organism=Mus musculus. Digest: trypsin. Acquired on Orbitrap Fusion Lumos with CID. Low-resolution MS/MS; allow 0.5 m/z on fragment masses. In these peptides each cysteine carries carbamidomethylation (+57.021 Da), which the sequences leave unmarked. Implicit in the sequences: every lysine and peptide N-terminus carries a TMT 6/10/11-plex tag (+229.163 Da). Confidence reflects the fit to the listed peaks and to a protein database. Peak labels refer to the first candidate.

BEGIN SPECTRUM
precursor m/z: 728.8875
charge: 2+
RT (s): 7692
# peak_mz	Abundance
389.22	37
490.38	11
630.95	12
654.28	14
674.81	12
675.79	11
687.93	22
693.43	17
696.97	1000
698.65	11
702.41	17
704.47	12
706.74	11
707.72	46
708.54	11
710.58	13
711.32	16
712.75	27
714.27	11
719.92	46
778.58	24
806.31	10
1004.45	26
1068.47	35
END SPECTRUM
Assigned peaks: 389.22 (y_3) | 719.92 (prec-H2O²⁺) | 778.58 (a_5) | 1068.47 (b_7)
Candidates:
#1 TLSQFM(ox)DTLR (60%)
Observed mass: 1455.760 Da